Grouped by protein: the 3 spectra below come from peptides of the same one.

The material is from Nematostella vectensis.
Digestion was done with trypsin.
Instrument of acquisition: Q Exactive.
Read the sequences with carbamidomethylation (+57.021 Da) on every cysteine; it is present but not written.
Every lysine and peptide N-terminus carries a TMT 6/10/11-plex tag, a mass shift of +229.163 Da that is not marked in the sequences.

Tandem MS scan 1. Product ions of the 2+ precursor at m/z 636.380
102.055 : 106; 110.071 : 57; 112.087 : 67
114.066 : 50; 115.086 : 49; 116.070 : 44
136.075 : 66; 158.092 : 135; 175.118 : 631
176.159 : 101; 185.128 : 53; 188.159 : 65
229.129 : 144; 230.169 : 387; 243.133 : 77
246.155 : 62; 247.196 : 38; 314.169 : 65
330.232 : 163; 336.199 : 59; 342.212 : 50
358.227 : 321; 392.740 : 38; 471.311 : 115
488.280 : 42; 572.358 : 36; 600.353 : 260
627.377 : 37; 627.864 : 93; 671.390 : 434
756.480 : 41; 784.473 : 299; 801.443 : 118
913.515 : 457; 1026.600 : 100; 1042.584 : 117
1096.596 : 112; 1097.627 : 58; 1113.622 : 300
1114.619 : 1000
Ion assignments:
102.055: imm(E)
112.087: imm(R-NH3)
158.092: y1-NH3
175.118: y1
185.128: int AI
229.129: y2-NH3
230.169: intact tag
243.133: int LE
246.155: y2
314.169: int LEA
330.232: a1
342.212: y3-NH3
358.227: b1
471.311: b2
488.280: y4
572.358: a3
600.353: b3
627.377: precursor-H2O^2+
627.864: precursor-NH3^2+
671.390: b4
756.480: a5
784.473: b5
801.443: y7
913.515: b6
1026.600: b7
1097.627: b8
Ranking:
1. QLEAIELAR	confident

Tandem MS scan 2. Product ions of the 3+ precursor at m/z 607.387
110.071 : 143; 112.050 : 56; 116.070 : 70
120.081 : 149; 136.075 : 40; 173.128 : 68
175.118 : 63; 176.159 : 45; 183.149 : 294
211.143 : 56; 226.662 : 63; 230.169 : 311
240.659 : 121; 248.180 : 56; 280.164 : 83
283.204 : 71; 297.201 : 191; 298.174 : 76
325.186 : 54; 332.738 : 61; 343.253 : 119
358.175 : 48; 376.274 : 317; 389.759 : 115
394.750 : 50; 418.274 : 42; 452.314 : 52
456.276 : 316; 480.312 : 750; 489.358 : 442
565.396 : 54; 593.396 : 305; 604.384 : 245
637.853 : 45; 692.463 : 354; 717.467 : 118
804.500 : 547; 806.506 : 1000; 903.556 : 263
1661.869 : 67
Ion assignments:
110.071: imm(H)
183.149: int PI-CO
211.143: int PI
230.169: intact tag
240.659: b2^2+
280.164: int PIS-H2O
297.201: b3^2+
298.174: int PIS
325.186: int NPI
343.253: b1
376.274: y1
394.750: b5-H2O^2+
452.314: a2
480.312: b2
489.358: y2
565.396: a3
593.396: b3
604.384: y3
692.463: b4
717.467: y4
804.500: y5
806.506: b5
903.556: b6
Ranking:
1. LHIVNPISIDLK	confident

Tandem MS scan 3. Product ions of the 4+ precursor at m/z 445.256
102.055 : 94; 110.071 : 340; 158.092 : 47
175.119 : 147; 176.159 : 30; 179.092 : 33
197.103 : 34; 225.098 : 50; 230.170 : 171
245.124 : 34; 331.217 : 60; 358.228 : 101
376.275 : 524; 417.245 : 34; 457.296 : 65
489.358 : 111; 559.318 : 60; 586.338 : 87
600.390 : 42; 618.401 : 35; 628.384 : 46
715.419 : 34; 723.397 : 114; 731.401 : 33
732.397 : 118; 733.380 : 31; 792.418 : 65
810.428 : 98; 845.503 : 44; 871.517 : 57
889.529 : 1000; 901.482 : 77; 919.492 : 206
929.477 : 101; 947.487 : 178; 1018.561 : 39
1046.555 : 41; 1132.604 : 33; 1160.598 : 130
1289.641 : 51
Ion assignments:
102.055: imm(E)
110.071: imm(H)
197.103: int HS-CO
225.098: int HS
230.170: intact tag
358.228: b1
376.275: y1
457.296: b2
489.358: y2
586.338: b3
600.390: y3-H2O
618.401: y3
715.419: y4-NH3
723.397: b4
792.418: b5-H2O
810.428: b5
919.492: a6
929.477: b6-H2O
947.487: b6
1018.561: a7
1046.555: b7
1132.604: a8
1160.598: b8
1289.641: b9
Ranking:
1. QVEHSHVNEIK	confident

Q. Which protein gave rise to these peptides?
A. Tudor domain-containing protein (NEMVEDRAFT_v1g246510, A7SP53).